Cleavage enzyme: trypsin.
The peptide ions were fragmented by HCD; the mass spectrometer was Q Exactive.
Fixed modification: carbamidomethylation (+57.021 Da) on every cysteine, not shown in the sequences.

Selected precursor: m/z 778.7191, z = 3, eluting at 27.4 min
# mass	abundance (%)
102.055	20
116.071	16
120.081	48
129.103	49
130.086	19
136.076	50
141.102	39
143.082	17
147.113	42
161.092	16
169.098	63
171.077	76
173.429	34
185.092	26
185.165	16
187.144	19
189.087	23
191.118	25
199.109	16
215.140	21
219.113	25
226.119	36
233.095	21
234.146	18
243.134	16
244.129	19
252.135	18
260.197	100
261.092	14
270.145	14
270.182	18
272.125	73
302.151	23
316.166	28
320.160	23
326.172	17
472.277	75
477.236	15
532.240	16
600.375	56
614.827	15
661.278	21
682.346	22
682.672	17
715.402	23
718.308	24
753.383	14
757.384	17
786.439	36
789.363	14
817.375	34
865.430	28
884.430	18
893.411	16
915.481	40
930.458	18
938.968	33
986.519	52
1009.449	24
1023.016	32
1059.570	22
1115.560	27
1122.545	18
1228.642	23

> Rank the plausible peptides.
{"STTPAFSEEGVLEAEADKPDIK": "99%"}

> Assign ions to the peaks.
y2 at 260.197 | b2-18 at 171.077 | y4 at 472.277 | b3-18 at 272.125 | int. PA at 169.098 | y5 at 600.375 | y9 at 986.519 | y1-18 at 129.103 | imm(F) at 120.081 | y1 at 147.113 | y8 at 915.481 | int. PA-28 at 141.102 | y7 at 786.439 | y17^2 at 938.968 | y19^2 at 1023.016 | int. PAF at 316.166 | y16^2 at 865.430 | y10 at 1115.560 | int. AF-28 at 191.118 | int. AF at 219.113 | y6 at 715.402 | y11 at 1228.642 | b2 at 189.087 | y19^3 at 682.346 | int. LE-28 at 215.140 | imm(E) at 102.055 | y1-17 at 130.086 | int. DK at 244.129 | int. TPA-18 at 252.135 | int. GVL at 270.182 | y17-17^2 at 930.458 | y14^2 at 757.384 | int. PDI at 326.172 | int. TP at 199.109 | a2 at 161.092 | int. LE at 243.134 | int. PAFSE at 532.240 | y11^2 at 614.827 | int. TPA at 270.145